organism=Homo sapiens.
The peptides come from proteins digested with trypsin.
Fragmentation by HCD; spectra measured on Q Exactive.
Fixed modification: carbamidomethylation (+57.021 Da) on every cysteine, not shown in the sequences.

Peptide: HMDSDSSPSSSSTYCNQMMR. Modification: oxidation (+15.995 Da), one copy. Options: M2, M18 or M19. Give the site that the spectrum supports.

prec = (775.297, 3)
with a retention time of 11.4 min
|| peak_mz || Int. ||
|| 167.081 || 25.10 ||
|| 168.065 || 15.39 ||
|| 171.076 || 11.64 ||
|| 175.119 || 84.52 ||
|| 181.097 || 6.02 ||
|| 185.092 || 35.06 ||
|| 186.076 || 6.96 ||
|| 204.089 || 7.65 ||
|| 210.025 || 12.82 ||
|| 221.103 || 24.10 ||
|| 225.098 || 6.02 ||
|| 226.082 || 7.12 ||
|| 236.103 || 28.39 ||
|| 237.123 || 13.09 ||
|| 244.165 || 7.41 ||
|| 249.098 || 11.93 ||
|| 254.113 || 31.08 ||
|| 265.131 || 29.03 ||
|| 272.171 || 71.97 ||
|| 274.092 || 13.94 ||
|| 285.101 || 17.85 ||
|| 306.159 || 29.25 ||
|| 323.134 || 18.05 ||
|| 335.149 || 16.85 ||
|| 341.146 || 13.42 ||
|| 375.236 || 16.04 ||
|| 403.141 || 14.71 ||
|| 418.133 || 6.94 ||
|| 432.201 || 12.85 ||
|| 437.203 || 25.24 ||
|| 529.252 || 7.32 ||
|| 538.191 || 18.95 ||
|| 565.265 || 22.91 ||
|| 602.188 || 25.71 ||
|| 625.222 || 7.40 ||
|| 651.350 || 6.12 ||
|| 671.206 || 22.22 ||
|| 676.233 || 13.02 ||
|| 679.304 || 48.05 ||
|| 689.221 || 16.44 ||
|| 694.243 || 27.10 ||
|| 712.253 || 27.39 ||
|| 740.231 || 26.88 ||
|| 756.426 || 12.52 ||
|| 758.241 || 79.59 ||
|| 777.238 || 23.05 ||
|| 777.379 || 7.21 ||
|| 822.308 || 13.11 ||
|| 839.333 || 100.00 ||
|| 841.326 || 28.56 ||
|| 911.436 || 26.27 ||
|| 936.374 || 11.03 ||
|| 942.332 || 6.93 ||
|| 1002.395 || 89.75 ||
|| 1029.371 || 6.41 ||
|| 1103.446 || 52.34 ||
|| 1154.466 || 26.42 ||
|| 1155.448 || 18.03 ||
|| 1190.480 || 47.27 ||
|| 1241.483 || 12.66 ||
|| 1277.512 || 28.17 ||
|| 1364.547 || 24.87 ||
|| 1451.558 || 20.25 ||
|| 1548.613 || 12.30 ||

The modification must be on M2, not on M18, to fit y6 at 839.333, y7 at 1002.395 and y8 at 1103.446. A modification at M2 accounts for y6 at 839.333, y7 at 1002.395 and y8 at 1103.446, whereas one at M19 does not. Modified at M2: HM[Oxidation]DSDSSPSSSSTYCNQMMR.

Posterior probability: 98%
Fragment matches:
- 175.119: y1
- 306.159: y2
- 437.203: y3
- 565.265: y4
- 679.304: y5
- 839.333: y6
- 1002.395: y7
- 1103.446: y8
- 1190.480: y9
- 1277.512: y10
- 1364.547: y11
- 1451.558: y12
- 1548.613: y13
- 285.101: b2
- 602.188: b5
- 689.221: b6
- 822.308: y6-NH3
- 221.103: b2-CH4SO
- 538.191: b5-CH4SO
- 625.222: b6-CH4SO
- 671.206: b6-H2O
- 712.253: b7-CH4SO
- 758.241: b7-H2O
- 942.332: b9-H2O
- 1029.371: b10-H2O
- 167.081: int SP-H2O
- 185.092: int SP
- 403.141: int CNQ